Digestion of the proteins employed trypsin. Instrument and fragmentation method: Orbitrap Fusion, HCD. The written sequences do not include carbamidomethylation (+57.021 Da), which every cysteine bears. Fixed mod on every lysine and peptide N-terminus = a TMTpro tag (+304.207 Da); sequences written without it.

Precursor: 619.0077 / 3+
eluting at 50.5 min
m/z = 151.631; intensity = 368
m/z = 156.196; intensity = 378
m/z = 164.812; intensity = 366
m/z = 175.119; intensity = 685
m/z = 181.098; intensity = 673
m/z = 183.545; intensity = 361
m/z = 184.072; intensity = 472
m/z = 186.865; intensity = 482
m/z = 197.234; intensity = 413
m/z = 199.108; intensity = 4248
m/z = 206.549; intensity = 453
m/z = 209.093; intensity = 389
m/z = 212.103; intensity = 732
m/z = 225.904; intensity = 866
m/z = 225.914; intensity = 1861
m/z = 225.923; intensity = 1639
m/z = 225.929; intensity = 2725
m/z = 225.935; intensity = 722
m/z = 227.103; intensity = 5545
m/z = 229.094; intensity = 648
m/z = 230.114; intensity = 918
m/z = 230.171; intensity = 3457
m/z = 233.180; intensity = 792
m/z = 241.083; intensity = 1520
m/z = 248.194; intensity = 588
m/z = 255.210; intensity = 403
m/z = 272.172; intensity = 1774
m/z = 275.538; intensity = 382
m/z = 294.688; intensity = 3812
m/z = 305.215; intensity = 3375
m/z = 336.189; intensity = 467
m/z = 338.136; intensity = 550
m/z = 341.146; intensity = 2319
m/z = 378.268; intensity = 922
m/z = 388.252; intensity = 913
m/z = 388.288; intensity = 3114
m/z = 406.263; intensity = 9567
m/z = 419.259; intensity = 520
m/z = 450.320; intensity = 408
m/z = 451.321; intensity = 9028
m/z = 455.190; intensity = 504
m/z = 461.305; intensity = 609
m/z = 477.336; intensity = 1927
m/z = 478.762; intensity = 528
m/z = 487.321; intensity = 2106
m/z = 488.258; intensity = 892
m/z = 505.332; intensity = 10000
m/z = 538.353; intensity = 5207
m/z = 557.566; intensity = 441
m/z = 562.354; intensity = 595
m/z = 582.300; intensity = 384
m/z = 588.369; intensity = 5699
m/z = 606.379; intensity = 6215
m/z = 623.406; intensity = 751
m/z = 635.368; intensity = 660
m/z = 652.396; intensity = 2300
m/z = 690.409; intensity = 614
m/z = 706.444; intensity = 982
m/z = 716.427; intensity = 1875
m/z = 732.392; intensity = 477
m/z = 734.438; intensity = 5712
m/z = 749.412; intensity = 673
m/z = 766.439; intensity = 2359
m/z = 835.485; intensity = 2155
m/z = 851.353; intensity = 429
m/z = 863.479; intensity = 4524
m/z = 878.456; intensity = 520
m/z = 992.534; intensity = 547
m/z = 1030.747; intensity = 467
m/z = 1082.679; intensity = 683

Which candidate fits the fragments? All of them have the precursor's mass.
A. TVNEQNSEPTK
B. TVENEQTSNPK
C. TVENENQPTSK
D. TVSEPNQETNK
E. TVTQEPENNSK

The answer is TVTQEPENNSK, option E.

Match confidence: high
Ions assigned:
| m/z | ion |
|---|---|
| 451.321 | y1 |
| 538.353 | y2 |
| 652.396 | y3 |
| 766.439 | y4 |
| 992.534 | y6 |
| 406.263 | b1 |
| 505.332 | b2 |
| 606.379 | b3 |
| 734.438 | b4 |
| 863.479 | b5 |
| 635.368 | y3-NH3 |
| 749.412 | y4-NH3 |
| 878.456 | y5-NH3 |
| 488.258 | y6-NH3(2+) |
| 487.321 | b2-H2O |
| 588.369 | b3-H2O |
| 716.427 | b4-H2O |
| 378.268 | a1 |
| 477.336 | a2 |
| 706.444 | a4 |
| 835.485 | a5 |
| 199.108 | internal EP-CO |
| 209.093 | internal EP-H2O |
| 212.103 | internal TQ-H2O |
| 227.103 | internal EP |
| 229.094 | internal NN |
| 230.114 | internal TQ |
| 341.146 | internal PEN |
| 455.190 | internal PENN |
| 305.215 | intact tag |